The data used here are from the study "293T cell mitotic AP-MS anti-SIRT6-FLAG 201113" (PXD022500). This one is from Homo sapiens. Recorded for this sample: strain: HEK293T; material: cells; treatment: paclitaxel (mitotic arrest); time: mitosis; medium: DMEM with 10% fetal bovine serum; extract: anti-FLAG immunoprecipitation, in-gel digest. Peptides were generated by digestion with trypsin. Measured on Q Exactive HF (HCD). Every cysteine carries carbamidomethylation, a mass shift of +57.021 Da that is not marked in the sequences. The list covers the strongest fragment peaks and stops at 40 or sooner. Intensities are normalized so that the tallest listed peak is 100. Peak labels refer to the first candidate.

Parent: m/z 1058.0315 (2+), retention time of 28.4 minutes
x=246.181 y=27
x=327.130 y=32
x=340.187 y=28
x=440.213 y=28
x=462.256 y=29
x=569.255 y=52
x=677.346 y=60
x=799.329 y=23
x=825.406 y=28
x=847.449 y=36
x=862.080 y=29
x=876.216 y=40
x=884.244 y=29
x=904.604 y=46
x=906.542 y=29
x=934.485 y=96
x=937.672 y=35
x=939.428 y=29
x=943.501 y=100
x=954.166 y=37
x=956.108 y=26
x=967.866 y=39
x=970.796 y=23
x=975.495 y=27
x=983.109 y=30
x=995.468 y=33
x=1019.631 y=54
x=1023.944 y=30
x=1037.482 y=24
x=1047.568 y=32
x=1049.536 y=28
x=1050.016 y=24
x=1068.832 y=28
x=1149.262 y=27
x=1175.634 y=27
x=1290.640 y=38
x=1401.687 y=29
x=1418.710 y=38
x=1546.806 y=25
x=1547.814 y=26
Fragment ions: 246.181 is y2 +VK, 462.256 is y4 +SE, 677.346 is y6 +SQ, 847.449 is y8 +GL, 934.485 is y9 +S, 1047.568 is y10 +I, 1175.634 is y11 +Q, 1290.640 is y12 +D, 1418.710 is y13 +Q, 1546.806 is y14 +K, 943.501 is y17++ +PLE, 327.130 is b4, 440.213 is b5 +L, 569.255 is b6 +E, 825.406 is b8 +KQ, 1401.687 is y13-NH3, 340.187 is int. PLE, 1547.814 is y14 isotope
Assignment: GGDPLEKQDQISGLSQSEVK [high]
Mods: none; Elemental formula: C88H147N25O35; Intensity explained: 52%; Protein match: Protein SCAF11 (SCAF11, Q99590); Protein positions: 519-538; Observed mass: 2114.048 Da